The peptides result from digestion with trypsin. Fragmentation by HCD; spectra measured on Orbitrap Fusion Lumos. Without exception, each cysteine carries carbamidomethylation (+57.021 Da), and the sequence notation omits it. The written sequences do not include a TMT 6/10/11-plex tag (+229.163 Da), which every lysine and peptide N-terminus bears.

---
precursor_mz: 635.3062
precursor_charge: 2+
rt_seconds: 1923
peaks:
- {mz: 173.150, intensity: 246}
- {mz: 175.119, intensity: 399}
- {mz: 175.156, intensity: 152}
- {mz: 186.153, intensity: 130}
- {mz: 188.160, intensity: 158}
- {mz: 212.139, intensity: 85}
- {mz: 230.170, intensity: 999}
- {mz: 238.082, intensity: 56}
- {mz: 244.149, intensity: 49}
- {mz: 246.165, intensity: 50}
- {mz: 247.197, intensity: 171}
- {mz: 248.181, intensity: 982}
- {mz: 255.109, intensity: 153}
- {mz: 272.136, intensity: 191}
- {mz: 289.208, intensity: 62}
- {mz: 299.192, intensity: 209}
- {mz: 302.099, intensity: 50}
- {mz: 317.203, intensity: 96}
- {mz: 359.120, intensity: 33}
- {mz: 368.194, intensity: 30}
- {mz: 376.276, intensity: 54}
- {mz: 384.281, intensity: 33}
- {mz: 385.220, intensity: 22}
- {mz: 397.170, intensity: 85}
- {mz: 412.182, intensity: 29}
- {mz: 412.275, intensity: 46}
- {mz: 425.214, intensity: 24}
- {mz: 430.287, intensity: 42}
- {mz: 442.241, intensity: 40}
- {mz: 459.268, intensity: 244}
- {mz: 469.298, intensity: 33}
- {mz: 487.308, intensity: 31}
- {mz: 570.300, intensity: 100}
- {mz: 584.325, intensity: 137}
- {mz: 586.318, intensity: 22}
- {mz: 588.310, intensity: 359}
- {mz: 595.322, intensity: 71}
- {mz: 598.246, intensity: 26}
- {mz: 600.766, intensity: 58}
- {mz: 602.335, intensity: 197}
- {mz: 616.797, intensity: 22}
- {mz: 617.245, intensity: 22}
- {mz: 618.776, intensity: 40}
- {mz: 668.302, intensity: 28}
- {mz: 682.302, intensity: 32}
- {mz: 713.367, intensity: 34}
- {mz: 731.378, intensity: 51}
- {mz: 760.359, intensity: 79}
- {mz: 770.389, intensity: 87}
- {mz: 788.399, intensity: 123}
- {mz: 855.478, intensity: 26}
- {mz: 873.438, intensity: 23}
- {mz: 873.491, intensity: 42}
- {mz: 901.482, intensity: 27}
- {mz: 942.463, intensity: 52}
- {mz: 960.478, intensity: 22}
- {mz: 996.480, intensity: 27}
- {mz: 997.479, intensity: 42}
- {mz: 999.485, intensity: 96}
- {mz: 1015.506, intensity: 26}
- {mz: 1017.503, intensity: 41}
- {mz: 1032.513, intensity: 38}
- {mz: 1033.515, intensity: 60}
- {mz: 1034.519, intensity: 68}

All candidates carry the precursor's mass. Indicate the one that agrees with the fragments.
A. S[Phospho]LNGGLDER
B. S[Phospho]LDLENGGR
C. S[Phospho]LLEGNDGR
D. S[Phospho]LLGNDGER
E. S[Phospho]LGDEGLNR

Final answer: E, S[Phospho]LGDEGLNR.

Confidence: 99%
Fragment assignments: y1 = 175.119, intact tag = 230.170, y2-NH3 = 272.136, internal GDE = 302.099, internal GDEG = 359.120, y3-NH3 = 385.220, b1 = 397.170, b2-H3PO4 = 412.275, y4-NH3 = 442.241, y4 = 459.268, b3-H3PO4 = 469.298, y5-H2O = 570.300, b4-H3PO4 = 584.325, parent-H3PO4++ = 586.318, y5 = 588.310, b4 = 682.302, b5-H3PO4 = 713.367, y7 = 760.359, b6-H3PO4 = 770.389, y8 = 873.438